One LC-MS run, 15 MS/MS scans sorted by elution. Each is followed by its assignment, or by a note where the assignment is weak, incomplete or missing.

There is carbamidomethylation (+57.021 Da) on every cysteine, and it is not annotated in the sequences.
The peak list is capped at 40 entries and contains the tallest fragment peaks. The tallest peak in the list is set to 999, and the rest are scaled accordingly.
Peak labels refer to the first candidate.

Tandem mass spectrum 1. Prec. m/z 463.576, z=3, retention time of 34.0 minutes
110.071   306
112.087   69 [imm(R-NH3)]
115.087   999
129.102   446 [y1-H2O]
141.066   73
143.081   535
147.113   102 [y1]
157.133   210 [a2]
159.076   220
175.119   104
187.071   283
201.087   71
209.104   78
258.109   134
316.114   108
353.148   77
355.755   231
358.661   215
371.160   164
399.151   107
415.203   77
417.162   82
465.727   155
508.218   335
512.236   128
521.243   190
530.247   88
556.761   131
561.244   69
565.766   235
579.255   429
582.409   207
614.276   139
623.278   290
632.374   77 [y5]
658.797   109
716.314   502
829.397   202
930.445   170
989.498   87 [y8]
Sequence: ALSQNNESEIRK
P(correct): 85%
Modifications: none | Explained intensity: 12% | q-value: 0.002

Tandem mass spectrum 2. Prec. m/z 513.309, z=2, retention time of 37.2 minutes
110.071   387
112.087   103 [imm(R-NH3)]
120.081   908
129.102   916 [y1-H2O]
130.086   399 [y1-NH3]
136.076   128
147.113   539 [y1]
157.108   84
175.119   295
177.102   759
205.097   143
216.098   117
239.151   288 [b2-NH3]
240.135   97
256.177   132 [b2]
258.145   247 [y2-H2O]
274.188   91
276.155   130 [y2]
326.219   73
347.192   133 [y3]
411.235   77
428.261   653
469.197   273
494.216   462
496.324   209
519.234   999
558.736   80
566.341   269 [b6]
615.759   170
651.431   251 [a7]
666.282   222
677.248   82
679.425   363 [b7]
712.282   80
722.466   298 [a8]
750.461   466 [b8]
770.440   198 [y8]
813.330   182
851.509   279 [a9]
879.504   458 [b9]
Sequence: VRPVGGIAEK
P(correct): 99%
Modifications: none | Explained intensity: 45% | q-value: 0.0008

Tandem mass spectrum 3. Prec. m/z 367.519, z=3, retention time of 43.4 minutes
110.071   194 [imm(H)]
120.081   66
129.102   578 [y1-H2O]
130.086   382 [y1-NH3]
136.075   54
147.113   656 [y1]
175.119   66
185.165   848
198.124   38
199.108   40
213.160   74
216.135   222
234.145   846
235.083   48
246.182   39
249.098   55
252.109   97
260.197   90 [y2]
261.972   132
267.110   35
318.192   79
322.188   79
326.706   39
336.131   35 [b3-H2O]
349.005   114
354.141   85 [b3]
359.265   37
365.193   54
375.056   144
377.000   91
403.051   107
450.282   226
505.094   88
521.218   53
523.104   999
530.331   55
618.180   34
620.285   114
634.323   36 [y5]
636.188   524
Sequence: SEHINEMLK
P(correct): 99%
Modifications: none | Explained intensity: 27% | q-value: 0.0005

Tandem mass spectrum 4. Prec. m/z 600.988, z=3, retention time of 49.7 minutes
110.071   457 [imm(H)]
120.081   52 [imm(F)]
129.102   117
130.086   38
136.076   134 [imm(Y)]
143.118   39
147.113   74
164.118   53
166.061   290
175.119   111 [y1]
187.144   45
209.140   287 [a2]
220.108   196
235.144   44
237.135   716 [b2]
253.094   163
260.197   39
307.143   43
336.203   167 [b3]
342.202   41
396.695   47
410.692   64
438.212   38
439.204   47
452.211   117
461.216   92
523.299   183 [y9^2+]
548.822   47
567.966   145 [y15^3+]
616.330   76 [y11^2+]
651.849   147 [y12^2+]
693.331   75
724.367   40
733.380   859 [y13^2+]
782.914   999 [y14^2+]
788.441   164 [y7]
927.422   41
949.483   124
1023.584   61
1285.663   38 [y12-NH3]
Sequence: VHVYAGETRPFLQGAR
P(correct): 90%
Modifications: none | Explained intensity: 70% | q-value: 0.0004

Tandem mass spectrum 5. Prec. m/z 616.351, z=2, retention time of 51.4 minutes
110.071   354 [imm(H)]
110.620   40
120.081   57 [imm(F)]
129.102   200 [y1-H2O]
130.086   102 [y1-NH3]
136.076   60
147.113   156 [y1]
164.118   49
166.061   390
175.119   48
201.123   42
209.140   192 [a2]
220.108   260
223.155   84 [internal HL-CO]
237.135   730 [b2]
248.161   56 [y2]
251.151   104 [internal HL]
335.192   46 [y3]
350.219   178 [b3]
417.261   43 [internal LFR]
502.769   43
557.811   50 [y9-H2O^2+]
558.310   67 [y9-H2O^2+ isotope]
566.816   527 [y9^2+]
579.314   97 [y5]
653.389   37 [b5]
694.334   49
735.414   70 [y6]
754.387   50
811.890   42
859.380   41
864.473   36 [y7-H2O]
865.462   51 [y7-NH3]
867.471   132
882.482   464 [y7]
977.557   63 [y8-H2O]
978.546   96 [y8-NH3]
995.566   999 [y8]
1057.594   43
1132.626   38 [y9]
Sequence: VHLFRPFSTK
P(correct): 99%
Modifications: none | Explained intensity: 79% | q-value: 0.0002

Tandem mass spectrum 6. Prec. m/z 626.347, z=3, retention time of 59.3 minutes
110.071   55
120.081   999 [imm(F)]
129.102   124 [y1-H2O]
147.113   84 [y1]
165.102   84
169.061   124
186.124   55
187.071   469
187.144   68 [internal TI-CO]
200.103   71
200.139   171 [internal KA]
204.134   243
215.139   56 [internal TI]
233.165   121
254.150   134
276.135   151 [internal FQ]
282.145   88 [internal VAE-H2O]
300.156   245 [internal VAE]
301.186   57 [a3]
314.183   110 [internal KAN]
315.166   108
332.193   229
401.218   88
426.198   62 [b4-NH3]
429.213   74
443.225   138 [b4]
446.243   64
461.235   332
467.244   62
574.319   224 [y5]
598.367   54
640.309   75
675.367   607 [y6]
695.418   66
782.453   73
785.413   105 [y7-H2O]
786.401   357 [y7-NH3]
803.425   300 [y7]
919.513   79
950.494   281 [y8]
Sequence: EKANVAVTIFQTVAEQK at M+1
P(correct): 85%
Modifications: none | Explained intensity: 61%

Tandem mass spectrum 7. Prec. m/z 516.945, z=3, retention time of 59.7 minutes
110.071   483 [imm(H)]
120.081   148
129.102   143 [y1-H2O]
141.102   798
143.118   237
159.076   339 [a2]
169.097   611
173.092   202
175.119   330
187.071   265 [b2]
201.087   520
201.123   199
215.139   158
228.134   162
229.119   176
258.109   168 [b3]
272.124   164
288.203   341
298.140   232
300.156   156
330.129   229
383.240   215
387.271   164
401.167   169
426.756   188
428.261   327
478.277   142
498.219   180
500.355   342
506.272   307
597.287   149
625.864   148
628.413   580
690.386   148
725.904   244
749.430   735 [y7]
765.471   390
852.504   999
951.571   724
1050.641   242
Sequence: DAAALNLMPASIHPK
P(correct): 60%

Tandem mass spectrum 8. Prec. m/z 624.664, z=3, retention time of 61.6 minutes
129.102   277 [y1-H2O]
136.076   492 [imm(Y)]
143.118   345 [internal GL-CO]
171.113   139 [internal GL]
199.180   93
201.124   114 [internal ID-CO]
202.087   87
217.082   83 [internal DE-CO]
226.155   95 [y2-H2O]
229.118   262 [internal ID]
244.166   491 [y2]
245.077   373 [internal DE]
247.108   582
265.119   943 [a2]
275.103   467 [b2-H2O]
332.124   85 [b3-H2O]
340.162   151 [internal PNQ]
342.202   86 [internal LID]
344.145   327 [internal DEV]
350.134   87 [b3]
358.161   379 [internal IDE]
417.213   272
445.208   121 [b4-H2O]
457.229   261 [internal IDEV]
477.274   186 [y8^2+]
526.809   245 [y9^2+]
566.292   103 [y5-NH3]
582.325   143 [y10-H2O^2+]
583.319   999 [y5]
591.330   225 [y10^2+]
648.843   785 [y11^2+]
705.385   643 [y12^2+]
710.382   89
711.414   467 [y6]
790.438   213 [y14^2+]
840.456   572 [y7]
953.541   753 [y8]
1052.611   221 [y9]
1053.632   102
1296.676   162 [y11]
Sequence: EYGLIDEVLEKPNQPK
P(correct): 99%
Modifications: none | Explained intensity: 90% | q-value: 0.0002

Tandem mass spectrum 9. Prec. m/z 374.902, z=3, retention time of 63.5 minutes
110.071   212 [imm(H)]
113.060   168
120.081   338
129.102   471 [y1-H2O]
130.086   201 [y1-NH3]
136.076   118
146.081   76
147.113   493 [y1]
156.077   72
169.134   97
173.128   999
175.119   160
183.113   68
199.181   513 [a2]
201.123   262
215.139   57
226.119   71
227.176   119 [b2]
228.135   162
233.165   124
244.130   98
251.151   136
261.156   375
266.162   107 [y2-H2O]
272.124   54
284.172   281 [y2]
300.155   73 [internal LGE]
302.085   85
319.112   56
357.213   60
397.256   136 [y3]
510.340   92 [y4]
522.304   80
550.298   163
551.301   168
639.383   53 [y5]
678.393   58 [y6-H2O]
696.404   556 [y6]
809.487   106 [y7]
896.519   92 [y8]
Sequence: LLSLGEILHK
P(correct): 99%
Modifications: none | Explained intensity: 47% | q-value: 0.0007

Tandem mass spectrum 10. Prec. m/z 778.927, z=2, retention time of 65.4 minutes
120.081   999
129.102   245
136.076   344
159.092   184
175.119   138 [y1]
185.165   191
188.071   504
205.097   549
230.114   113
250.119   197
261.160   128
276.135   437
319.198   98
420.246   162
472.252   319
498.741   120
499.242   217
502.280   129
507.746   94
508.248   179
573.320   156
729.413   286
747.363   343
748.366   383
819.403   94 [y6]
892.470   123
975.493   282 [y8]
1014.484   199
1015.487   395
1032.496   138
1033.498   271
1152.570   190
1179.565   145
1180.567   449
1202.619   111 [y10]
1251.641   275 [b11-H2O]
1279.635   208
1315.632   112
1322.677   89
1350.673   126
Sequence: ILQNLGVECLELR
P(correct): 90%
Modifications: only the fixed ones | Explained intensity: 9% | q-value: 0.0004
Apparently also in the isolation window: VINYLRDYYDQYGVAPMVR, charge 3, m/z 779.06; its peaks: 502.28 (y4) | 573.32 (y5) | 729.41 (y7) | 892.47 (y8) | 1315.63 (b10)

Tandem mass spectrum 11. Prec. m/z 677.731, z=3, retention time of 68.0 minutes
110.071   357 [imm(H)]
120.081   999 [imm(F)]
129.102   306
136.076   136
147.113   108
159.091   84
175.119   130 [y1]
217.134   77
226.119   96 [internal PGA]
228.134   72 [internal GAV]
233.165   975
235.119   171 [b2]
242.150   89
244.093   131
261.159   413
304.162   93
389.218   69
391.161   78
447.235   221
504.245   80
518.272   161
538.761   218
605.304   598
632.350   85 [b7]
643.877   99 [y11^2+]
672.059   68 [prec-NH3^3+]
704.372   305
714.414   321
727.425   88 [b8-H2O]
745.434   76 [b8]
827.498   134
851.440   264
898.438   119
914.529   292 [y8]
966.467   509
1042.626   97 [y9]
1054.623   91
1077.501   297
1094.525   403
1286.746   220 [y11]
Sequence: HPGAVGILPFKGDELLLVR
P(correct): 90%
Modifications: none | Explained intensity: 31% | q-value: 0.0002
Apparently also in the isolation window: FLQDFVSAWNK, charge 2, m/z 677.84; its peaks: 147.11 (y1) | 261.16 (b2) | 389.22 (b3) | 447.24 (y3) | 504.25 (b4) | 518.27 (y4) | 605.30 (y5) | 704.37 (y6) | 851.44 (y7) | 966.47 (y8) | 1094.53 (b9)

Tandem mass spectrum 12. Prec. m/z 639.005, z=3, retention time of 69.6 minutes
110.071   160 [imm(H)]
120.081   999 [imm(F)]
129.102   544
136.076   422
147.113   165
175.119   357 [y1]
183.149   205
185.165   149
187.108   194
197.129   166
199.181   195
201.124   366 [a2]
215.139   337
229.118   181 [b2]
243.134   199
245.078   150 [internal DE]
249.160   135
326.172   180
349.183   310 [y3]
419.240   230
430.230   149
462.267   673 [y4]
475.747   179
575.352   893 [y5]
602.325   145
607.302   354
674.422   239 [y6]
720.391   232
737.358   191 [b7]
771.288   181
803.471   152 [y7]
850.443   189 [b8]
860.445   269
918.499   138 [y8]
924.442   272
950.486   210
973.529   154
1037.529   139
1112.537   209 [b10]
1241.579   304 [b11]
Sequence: DLINHGSIFDEVIISSR
P(correct): 99%
Modifications: none | Explained intensity: 50% | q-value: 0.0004

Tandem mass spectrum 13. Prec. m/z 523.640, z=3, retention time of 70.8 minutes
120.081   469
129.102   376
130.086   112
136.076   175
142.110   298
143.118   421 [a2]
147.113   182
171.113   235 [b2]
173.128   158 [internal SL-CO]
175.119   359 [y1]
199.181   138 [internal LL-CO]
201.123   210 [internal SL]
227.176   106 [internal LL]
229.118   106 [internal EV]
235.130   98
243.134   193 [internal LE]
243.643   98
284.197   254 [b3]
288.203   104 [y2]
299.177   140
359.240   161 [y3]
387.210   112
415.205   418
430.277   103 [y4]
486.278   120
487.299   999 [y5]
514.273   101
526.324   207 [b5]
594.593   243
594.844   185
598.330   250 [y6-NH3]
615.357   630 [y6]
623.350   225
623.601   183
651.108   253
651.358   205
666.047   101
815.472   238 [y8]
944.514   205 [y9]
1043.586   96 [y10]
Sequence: GLLLEVESLQGAAIR
P(correct): 99%
Modifications: none | Explained intensity: 56% | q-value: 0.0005

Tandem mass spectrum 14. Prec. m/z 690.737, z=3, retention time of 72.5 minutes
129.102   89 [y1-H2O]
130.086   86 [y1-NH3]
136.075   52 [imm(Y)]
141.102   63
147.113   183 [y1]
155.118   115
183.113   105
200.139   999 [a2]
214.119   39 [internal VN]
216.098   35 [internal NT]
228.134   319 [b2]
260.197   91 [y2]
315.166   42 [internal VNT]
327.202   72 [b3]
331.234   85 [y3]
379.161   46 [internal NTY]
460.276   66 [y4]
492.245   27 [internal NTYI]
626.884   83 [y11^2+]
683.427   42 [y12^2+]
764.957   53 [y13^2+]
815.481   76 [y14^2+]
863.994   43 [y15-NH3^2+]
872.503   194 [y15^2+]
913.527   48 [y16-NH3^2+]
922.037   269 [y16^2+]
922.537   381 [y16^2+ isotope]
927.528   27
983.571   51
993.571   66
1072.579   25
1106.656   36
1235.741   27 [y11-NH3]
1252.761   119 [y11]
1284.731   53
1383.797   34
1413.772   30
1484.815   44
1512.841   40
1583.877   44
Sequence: NIVNTYIPIRDVLVEAIK
P(correct): 99%
Modifications: none | Explained intensity: 83% | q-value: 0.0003

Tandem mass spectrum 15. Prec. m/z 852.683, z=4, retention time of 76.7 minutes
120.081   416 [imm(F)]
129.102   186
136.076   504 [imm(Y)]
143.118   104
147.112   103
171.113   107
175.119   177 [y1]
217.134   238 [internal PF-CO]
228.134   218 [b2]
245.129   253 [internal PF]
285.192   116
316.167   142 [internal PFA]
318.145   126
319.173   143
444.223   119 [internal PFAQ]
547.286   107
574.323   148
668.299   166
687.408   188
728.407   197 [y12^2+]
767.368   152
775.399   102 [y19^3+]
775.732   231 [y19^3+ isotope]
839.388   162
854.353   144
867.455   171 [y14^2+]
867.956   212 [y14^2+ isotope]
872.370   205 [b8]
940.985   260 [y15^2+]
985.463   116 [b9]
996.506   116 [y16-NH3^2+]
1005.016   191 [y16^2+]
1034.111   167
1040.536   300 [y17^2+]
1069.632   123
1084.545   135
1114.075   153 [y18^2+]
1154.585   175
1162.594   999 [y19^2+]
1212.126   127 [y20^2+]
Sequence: VQGQDENTIVPFAQFYDTVHTFLESPIRR
P(correct): 90%
Modifications: none | Explained intensity: 68% | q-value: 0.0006

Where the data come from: Cleavage enzyme: trypsin. Run on Orbitrap Exploris 480, fragmented with HCD.